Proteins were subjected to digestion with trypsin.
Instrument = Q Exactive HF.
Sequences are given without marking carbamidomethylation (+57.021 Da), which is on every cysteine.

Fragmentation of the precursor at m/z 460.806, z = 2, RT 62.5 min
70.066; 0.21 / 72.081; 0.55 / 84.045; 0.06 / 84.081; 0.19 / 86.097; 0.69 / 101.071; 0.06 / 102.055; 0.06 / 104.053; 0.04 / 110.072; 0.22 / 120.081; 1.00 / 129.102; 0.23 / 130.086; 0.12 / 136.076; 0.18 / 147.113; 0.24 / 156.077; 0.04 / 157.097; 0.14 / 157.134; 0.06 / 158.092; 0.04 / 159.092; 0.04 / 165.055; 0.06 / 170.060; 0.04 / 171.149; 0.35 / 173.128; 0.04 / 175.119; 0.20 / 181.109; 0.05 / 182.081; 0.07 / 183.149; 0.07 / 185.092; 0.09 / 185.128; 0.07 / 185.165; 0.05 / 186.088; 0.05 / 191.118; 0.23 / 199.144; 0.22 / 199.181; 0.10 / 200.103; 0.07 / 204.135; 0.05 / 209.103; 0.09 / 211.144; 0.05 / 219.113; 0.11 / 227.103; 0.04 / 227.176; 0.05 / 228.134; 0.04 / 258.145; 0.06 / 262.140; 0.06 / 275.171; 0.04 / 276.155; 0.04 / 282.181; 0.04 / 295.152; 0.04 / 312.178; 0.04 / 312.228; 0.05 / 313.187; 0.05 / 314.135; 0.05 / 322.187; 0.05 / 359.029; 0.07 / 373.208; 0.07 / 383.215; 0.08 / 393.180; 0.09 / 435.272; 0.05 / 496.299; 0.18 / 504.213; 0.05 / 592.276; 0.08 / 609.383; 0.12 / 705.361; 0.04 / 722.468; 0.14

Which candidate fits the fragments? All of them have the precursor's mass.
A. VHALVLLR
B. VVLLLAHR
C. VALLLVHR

Pick B, VVLLLAHR. b and y ion matches: 1 for A, 8 for B and 2 for C.

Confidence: firm
What each peak is:
m/z 72.081: V immonium
m/z 86.097: L/I immonium
m/z 110.072: H immonium
m/z 158.092: y1-NH3
m/z 171.149: a2
m/z 175.119: y1
m/z 199.144: b2
m/z 295.152: y2-NH3
m/z 312.178: y2
m/z 312.228: b3
m/z 322.187: internal LAH
m/z 383.215: y3
m/z 435.272: internal LLAH
m/z 496.299: y4
m/z 609.383: y5
m/z 722.468: y6